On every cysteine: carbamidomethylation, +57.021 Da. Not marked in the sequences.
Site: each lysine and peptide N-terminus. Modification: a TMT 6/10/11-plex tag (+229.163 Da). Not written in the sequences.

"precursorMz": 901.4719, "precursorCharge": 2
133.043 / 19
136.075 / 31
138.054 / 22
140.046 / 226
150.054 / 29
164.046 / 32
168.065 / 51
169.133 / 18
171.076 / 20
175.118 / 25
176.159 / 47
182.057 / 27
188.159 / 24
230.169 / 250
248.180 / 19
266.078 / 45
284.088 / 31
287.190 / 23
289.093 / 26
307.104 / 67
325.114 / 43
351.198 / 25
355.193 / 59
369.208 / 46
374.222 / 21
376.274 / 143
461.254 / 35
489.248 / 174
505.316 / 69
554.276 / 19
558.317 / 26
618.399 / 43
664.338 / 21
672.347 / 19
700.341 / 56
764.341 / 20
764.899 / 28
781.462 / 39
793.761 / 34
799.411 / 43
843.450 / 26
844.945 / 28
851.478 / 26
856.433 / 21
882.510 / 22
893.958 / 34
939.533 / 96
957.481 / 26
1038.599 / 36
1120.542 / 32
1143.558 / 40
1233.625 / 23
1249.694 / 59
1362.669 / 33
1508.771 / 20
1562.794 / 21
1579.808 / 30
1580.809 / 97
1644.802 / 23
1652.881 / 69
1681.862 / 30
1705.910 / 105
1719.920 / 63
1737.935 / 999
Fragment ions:
376.274 → y1 +K
505.316 → y2 +E
618.399 → y3 +I
781.462 → y4 +Y
882.510 → y5 +T
939.533 → y6 +G
1038.599 → y7 +V
287.190 → b1 +G
374.222 → b2 +S
489.248 → b3 +D
764.341 → b5 +M(ox)Q
1249.694 → y9-64
700.341 → b5-64
799.411 → b6-64
856.433 → b7-64
957.481 → b8-64
1120.542 → b9-64
1233.625 → b10-64
1362.669 → b11-64
461.254 → a3
136.075 → imm Y
230.169 → intact tag
Best candidate: GSDM(ox)QVGTYIEK
Conf.: very high
Alternative assignments: none close
PTMs: oxidation on M4; Backbone bonds with an ion: 10 of 11; Protein match: NADH-ubiquinone oxidoreductase 75 kDa subunit, mitochondrial (NEMVEDRAFT_v1g226219, A7RI03); Taxon: Nematostella vectensis; Order not shown by the fragments: M4-Q5

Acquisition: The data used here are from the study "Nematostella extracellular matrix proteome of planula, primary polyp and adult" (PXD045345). The analysed material came from Nematostella vectensis. Experimental condition: material: decellularized mesoglea (extracellular matrix). The protein sample was treated with trypsin for digestion. The measurements were made on Q Exactive.